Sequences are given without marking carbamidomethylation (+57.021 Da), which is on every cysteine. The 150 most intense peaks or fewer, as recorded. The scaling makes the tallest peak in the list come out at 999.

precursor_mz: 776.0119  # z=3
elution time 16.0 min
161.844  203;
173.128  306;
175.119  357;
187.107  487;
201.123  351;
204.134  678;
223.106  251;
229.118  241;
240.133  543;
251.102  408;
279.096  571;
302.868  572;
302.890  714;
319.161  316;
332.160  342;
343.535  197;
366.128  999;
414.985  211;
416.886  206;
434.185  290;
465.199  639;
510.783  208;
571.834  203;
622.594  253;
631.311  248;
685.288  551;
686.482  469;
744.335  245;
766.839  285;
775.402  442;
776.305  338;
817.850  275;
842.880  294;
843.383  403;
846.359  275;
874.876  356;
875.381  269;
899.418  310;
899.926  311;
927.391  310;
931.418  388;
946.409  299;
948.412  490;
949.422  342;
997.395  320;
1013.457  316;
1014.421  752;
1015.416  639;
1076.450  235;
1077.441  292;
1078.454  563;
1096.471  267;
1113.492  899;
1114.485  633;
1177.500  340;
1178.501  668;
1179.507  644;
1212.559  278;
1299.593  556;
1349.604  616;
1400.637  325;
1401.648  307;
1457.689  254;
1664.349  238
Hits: {"VSYDLGSGM(+15.99)TSVVSNQNHN(+0.98)DGK": "good", "VSYDLGSGM(+15.99)TSVVSNQN(+0.98)HNDGK": "speculative"}
Modified residues: oxidation on M9 and deamidation on N19 | Formula: C94H148N28O39S | Calculated mass: 2325.0179 Da | Error: -1.7 ppm | Cleavages seen: 14 of 21 | Source protein: Laminin subunit alpha-2 (Lama2, Q60675) | Protein positions: 2396-2417 | Protein's organism: Mus musculus | Observed mass: 2325.014 Da | Order not fixed by the main ion series: V1-S2, Y3-D4, S7-M9, N15-Q16, N17-H18, G21-K22
Annotated peaks for the leading candidate: 187.11 is b2, 204.13 is y2, 319.16 is y3, 332.16 is b3-18, 366.13 is internal SYD, 434.19 is y4, 465.20 is b4, 685.29 is y6, 842.88 is y17-64^2, 843.38 is y17-64^2 M+1, 846.36 is y16^2, 874.88 is y17^2, 875.38 is y17^2 M+1, 899.42 is y18-64^2, 899.93 is y18-64^2 M+1, 927.39 is y8, 931.42 is y18^2, 997.40 is y9-17, 1014.42 is y9, 1015.42 is y9 M+1, 1113.49 is y10, 1114.49 is y10 M+1, 1212.56 is y11, 1299.59 is y12, 1400.64 is y13, 1401.65 is y13 M+1

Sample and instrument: Species: Mus musculus. Conditions of this sample: genotype: wild type; treatment: anti-MCCA antibody pull-down. Enzymatic digestion was performed using trypsin. Spectra were acquired by HCD fragmentation; the instrument was Q Exactive.